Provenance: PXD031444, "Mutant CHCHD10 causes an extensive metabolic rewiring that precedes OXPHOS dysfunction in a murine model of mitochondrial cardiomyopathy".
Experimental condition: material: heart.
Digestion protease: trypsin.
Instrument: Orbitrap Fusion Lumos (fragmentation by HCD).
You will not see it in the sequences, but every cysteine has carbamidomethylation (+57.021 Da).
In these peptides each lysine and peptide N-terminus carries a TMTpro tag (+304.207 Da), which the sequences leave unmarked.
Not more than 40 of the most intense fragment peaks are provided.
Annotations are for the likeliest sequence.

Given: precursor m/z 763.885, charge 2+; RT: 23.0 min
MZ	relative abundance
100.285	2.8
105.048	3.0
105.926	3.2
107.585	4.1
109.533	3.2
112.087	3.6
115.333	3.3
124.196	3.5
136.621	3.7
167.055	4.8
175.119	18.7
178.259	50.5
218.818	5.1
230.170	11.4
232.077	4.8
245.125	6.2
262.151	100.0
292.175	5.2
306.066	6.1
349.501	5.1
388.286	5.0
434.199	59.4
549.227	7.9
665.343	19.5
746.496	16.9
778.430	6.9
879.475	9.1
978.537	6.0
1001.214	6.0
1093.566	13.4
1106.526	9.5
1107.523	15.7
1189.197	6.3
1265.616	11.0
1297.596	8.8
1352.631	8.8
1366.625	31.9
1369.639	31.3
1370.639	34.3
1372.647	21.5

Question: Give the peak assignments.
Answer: {"y1 +R": 175.119, "y2 +S": 262.151, "y4 +GD": 434.199, "y5 +D": 549.227, "b4": 665.343, "b5 +L": 778.430, "b6 +T": 879.475, "b7 +V": 978.537, "b8 +D": 1093.566, "b10 +GD": 1265.616, "y2-NH3": 245.125, "R-NH3 immonium": 112.087}

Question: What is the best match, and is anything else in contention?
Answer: GSSELTVDGDSR (firm)

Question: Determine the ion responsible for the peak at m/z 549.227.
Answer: The ion observed at m/z 549.227 is y5. It represents the last 5 residues (DGDSR), charge 1+.

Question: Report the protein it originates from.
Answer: Transcriptional repressor p66 alpha (Gatad2a, Q8CHY6), residues 34 to 45.